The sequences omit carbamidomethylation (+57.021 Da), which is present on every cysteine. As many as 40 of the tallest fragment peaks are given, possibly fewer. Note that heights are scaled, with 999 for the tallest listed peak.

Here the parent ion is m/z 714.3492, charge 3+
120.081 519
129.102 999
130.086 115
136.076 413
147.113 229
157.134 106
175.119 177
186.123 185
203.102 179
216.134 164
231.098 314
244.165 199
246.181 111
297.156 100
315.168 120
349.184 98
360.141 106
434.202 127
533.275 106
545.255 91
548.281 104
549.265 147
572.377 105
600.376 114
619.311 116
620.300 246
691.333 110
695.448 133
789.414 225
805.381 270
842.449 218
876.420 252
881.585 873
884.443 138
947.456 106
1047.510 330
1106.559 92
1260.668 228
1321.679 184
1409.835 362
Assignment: ALAGQKDEAYFAANAAAQ[+0.9840]SSR
Assignment confidence: 95%
Modifications: deamidation on Q18 | Formula: C91H141N27O33 | Calculated mass: 2140.0185 Da | Matched intensity: 33% | Protein: 5-methyltetrahydropteroyltriglutamate--homocysteine S-methyltransferase (LOC100837608, I1IG93) | Residues: 367-387 | Residues the ladder does not order: A1-A9, A17-Q18
Ion assignments: {"y1": 175.119, "y3": 349.184, "y5": 549.265, "y6": 620.300, "y7": 691.333, "y8": 805.381, "y9": 876.420, "y10": 947.456, "b9": 884.443, "b10": 1047.510, "a2": 157.134, "F immonium": 120.081, "Y immonium": 136.076}

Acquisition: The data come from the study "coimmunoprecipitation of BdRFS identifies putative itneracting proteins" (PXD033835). The sample material stems from Brachypodium distachyon. Experimental condition: material: leaf; health: healthy; extract: co-immunoprecipitation eluate, in-gel trypsin digest. The digesting enzyme was trypsin. Analysis was carried out on Q Exactive HF. Where isotope peaks gave a fragment's charge, it was converted to its singly charged m/z.